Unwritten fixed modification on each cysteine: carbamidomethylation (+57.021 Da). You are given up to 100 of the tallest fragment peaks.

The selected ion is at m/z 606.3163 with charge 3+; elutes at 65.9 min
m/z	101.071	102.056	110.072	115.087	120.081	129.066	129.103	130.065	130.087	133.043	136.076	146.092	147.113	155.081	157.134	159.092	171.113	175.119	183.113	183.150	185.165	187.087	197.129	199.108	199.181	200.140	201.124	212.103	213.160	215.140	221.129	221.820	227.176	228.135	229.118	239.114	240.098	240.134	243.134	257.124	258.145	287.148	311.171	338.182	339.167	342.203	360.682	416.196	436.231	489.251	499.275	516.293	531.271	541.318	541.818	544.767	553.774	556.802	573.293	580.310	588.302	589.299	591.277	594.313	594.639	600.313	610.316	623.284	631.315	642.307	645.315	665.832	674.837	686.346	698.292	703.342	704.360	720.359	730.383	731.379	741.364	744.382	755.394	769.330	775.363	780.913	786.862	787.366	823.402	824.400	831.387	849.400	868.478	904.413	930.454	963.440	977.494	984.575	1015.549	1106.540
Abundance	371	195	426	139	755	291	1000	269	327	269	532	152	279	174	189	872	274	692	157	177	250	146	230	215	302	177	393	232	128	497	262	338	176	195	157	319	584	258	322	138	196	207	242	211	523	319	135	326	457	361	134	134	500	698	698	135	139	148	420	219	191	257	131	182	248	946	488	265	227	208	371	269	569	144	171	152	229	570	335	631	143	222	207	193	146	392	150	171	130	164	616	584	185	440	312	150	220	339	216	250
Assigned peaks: 175.12 y1 +R, 436.23 y3 +FN, 573.29 y4 +H, 287.15 y4^2+, 720.36 y5 +F, 360.68 y5^2+, 849.40 y6 +E, 977.49 y7 +K, 489.25 y7^2+, 1106.54 y8 +E, 553.77 y8^2+, 610.32 y9^2+ +L, 674.84 y10^2+ +E, 731.38 y11^2+ +L, 780.91 y12^2+ +V, 257.12 b2 +QQ, 831.39 y6-18, 416.20 y6-18^2+, 544.77 y8-18^2+, 665.83 y10-18^2+, 239.11 b2-18, 240.10 b2-17, 338.18 b3-18, 339.17 b3-17, 580.31 b5-18, 101.07 a1, 600.31 prec-18^3+, 342.20 internal VLE, 102.06 immonium E, 110.07 immonium H, 120.08 immonium F
Candidate: QQVLELEKEFHFNR
Certainty: 99%
Other candidates: none found
Molecular formula: C82H125N23O24
Calculated monoisotopic mass: 1815.9268 Da
Error: +0.2 ppm
Share of listed intensity explained: 40%

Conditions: The sample analysed here came from Homo sapiens. Recorded for this sample: material: kidney tissue; method: LC-MS/MS, Q Exactive HF. The peptides result from digestion with trypsin. Fragmentation mode: HCD.